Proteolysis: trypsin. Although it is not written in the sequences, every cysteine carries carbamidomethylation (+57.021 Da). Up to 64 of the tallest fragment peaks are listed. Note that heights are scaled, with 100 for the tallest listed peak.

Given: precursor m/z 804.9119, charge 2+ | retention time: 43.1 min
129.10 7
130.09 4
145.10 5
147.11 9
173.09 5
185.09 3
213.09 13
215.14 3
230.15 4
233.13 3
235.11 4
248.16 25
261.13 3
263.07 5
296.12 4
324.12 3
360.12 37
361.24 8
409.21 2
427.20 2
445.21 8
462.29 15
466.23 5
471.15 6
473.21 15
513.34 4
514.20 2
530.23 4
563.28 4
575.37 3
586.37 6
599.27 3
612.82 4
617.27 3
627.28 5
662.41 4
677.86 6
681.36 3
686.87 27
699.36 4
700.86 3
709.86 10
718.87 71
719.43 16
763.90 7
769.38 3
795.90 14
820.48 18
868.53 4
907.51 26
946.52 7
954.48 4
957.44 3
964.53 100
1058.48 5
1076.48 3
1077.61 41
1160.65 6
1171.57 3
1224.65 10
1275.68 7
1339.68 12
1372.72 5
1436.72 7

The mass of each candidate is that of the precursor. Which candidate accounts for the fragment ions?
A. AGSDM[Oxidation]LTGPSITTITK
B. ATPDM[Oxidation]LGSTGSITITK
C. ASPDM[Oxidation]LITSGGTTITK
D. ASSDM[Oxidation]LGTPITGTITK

Final answer: B, ATPDM[Oxidation]LGSTGSITITK.

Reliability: very high, 99%
What each peak is:
| m/z | ion |
|---|---|
| 964.53 | y10 |
| 718.87 | y14^2+ |
| 1077.61 | y11 |
| 360.12 | internal PDM[Oxidation] |
| 686.87 | y14-CH4SO^2+ |
| 907.51 | y9 |
| 248.16 | y2 |
| 820.48 | y8 |
| 719.43 | y7 |
| 462.29 | y4 |
| 473.21 | internal PDM[Oxidation]L |
| 795.90 | prec-H2O^2+ |
| 213.09 | internal PD |
| 1339.68 | y13 |
| 709.86 | y14-H2O^2+ |
| 1224.65 | y12 |
| 147.11 | y1 |
| 361.24 | y3 |
| 1436.72 | y14 |
| 1275.68 | y13-CH4SO |
| 129.10 | y1-H2O |
| 946.52 | y10-H2O |
| 1160.65 | y12-CH4SO |
| 1372.72 | y14-CH4SO |
| 627.28 | b6-H2O |
| 173.09 | b2 |
| 263.07 | internal DM[Oxidation] |
| 145.10 | a2 |
| 530.23 | internal PDM[Oxidation]LG |
| 662.41 | y6 |
| 230.15 | y2-H2O |
| 130.09 | y1-NH3 |
| 612.82 | y12^2+ |
| 185.09 | internal PD-CO |
| 233.13 | internal M[Oxidation]L-CO |
| 575.37 | y5 |
| 769.38 | y15^2+ |
| 261.13 | internal M[Oxidation]L |
| 215.14 | internal IT |
| 514.20 | b5-H2O |